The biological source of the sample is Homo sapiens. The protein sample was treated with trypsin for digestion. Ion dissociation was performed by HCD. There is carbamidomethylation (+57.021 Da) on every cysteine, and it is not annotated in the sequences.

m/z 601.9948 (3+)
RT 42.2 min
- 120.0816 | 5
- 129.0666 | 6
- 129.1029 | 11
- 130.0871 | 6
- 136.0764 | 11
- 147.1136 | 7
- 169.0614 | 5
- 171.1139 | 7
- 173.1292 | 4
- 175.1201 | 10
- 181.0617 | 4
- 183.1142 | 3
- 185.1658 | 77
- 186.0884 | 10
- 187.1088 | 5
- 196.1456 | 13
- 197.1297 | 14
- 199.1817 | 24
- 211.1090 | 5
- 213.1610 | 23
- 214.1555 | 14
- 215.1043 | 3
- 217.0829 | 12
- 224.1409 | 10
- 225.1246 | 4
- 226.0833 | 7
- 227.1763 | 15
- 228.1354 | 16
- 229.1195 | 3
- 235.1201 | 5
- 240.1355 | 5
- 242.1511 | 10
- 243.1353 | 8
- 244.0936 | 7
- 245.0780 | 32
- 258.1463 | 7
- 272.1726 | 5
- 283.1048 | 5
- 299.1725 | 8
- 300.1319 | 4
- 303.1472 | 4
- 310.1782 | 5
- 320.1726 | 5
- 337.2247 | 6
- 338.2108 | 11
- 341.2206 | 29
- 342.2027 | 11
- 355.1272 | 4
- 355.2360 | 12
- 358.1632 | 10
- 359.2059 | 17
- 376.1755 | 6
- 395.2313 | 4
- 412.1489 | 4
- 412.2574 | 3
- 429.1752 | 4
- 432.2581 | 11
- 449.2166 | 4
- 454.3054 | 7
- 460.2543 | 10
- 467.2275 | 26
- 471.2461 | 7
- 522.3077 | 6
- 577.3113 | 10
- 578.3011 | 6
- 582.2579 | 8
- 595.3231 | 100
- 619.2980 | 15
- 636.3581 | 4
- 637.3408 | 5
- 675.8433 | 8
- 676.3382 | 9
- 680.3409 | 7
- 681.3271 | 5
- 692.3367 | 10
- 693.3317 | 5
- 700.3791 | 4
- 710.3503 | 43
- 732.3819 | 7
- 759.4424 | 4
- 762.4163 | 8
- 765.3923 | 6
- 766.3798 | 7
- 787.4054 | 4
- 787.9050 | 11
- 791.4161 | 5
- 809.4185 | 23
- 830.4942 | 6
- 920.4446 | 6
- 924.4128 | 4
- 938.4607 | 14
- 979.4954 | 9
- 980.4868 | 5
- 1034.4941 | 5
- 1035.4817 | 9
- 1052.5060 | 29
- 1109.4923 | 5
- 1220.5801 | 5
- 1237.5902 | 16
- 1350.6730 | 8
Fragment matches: [(147.1136, "y1 +K"), (432.2581, "y3 +RQ(deam)"), (595.3231, "y4 +Y"), (710.3503, "y5 +D"), (809.4185, "y6 +V"), (938.4607, "y7 +E"), (1052.5060, "y8 +N"), (1237.5902, "y10 +GQ"), (619.2980, "y10^2"), (1350.6730, "y11 +L"), (675.8433, "y11^2"), (732.3819, "y12^2 +L"), (213.1610, "b2 +IV"), (341.2206, "b3 +Q"), (454.3054, "b4 +L"), (129.1029, "y1-H2O"), (130.0871, "y1-NH3"), (258.1463, "y2-H2O"), (577.3113, "y4-H2O"), (578.3011, "y4-NH3"), (692.3367, "y5-H2O"), (791.4161, "y6-H2O"), (920.4446, "y7-H2O"), (1034.4941, "y8-H2O"), (1035.4817, "y8-NH3"), (787.4054, "y13-H2O^2"), (787.9050, "y13-NH3^2"), (185.1658, "a2"), (171.1139, "internal LG"), (186.0884, "internal GQ"), (187.1088, "internal VD-CO"), (199.1817, "internal LL-CO"), (211.1090, "internal EV-H2O"), (214.1555, "internal QL-CO"), (215.1043, "internal VD"), (226.0833, "internal NE-H2O"), (227.1763, "internal LL"), (228.1354, "internal VQ"), (229.1195, "internal EV"), (242.1511, "internal QL"), (244.0936, "internal NE"), (299.1725, "internal LGQ"), (300.1319, "internal GQN"), (320.1726, "internal YR"), (355.2360, "internal QLL"), (412.2574, "internal QLLG"), (429.1752, "internal GQNE"), (449.2166, "internal YRQ(deam)"), (136.0764, "Y immonium")]
Plausible peptides:
1. IVQLLGQNEVDYRQ(deam)K (confidence 99%)
Mods: deamidation on Q14 | Formula: C79H130N22O26 | Monoisotopic mass: 1802.9527 Da | Mass error: +5.5 ppm | Explained intensity: 64% | Cleavages seen: 11 of 14 | Protein: Uridine-cytidine kinase 2 (UCK2, Q9BZX2) | Location: 40-54 | Taxon: Homo sapiens | Observed mass: 1802.963 Da | Order not shown by the fragments: I1-V2, G6-Q7, R13-Q14